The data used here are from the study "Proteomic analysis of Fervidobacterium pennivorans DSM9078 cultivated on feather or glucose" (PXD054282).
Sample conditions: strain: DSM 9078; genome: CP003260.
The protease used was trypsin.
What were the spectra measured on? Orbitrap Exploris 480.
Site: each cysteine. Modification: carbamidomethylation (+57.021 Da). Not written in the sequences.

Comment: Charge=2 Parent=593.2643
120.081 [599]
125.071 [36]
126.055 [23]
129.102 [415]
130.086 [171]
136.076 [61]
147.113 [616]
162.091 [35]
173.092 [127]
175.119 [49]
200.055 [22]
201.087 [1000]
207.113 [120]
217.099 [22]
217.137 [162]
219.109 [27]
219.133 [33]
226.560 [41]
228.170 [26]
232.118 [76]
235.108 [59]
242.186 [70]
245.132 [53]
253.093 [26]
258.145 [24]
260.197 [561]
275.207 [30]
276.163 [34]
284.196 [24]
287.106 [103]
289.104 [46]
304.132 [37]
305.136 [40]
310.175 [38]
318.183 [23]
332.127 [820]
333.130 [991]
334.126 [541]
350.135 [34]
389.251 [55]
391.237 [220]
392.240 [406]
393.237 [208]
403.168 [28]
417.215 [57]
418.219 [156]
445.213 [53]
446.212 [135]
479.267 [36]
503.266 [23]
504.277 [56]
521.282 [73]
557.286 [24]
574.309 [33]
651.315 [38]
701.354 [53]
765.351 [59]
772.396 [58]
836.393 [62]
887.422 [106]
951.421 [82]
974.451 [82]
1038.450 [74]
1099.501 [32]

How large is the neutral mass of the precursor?
Using (m/z − 1.00728) × 2, the mass is 1184.514 Da.

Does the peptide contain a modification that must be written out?
Yes. Reportable: oxidation on M6.

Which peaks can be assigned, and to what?
175.119  y1 +R
276.163  y2 +T
389.251  y3 +L
504.277  y4 +D
651.315  y5 +M[+15.9949]
765.351  y6 +N
836.393  y7 +A
951.421  y8 +D
1038.450  y9 +S
235.108  b2 +FS
350.135  b3 +D
701.354  y6-64
772.396  y7-64
887.422  y8-64
974.451  y9-64
217.099  b2-18
332.127  b3-18
207.113  a2
120.081  imm. F

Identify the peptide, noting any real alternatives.
FSDANM[+15.9949]DLTR (99%)

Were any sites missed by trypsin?
The peptide contains none.

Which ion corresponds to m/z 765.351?
For m/z 765.351, the assignment is y6: the last 6 residues (NMDLTR), charge 1+.